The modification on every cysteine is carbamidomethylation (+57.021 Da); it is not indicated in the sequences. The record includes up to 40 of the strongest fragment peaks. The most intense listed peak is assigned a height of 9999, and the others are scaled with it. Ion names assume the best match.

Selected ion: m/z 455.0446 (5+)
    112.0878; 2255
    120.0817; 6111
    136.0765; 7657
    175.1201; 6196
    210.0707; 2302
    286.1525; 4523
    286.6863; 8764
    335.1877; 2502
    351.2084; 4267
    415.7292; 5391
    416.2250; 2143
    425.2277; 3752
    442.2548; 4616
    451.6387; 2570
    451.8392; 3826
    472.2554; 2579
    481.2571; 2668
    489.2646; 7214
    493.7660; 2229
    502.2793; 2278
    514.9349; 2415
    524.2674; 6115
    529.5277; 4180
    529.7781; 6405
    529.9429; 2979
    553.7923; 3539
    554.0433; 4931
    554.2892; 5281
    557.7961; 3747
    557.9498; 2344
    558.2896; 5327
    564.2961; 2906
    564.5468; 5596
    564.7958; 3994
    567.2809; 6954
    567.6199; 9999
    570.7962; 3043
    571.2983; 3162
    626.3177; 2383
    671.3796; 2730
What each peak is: 112.0878 -> R-NH3 immonium; 120.0817 -> F immonium; 136.0765 -> Y immonium; 175.1201 -> y1; 286.1525 -> b4++; 286.6863 -> y4++; 335.1877 -> b7+++; 351.2084 -> y5++; 415.7292 -> y6++; 425.2277 -> b3-NH3; 442.2548 -> b3; 451.6387 -> precursor-NH3^5; 451.8392 -> precursor-NH3^5 13C; 481.2571 -> b10+++; 489.2646 -> y7++; 493.7660 -> b7-NH3++; 502.2793 -> b7++; 524.2674 -> b11+++; 529.9429 -> y11+++; 557.7961 -> b8-NH3++; 567.2809 -> b12+++; 567.6199 -> b12+++ 13C; 570.7962 -> y8++; 571.2983 -> b4; 626.3177 -> y9-NH3++
Best candidate: RREELYRQYFEEIQRR
ID confidence: near certain
Alternatives: none in contention
Mods: none | Precursor mass error: +8.7 ppm | Explained intensity: 67% | Cleavages seen: 10 of 15 | Species: Homo sapiens

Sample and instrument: Sample organism: Homo sapiens. The proteins underwent trypsin digestion. The fragmentation method was HCD.